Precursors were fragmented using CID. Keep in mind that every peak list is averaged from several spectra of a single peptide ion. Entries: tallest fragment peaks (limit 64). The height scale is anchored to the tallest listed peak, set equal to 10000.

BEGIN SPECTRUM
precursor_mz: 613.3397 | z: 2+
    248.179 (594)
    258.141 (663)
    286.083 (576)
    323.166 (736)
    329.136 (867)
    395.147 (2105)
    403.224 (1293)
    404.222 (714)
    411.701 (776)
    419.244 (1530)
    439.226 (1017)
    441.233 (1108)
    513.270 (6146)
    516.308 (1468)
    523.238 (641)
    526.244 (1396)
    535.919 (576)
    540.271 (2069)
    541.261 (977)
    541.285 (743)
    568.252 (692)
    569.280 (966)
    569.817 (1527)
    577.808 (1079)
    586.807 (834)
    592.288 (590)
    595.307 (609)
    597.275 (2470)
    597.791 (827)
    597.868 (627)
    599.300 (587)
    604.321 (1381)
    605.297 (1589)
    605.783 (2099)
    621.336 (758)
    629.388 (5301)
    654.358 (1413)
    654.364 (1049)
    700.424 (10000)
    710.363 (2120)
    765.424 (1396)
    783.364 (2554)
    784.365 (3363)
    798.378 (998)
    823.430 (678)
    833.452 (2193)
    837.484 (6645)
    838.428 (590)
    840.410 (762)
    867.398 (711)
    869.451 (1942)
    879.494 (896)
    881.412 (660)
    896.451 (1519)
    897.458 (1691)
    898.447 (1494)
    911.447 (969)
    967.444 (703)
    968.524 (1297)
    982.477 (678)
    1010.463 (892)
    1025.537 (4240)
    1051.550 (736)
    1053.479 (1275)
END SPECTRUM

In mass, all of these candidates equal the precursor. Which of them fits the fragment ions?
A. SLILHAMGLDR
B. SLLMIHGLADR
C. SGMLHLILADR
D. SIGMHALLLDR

The peptide is SIGMHALLLDR (D). Totals of matched b and y ions: 6 for A, 4 for B, 6 for C and 16 for D.

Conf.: 99%
Ion assignments: 258.141: b3+, 403.224: y3+, 404.222: y3+ isotope, 419.244: y7++, 513.270: y9++, 516.308: y4+, 526.244: b5+, 569.280: a6+, 569.817: y10++, 597.275: b6+, 604.321: precursor-H2O++, 629.388: y5+, 700.424: y6+, 710.363: b7+, 823.430: b8+, 837.484: y7+, 968.524: y8+, 1025.537: y9+, 1051.550: b10+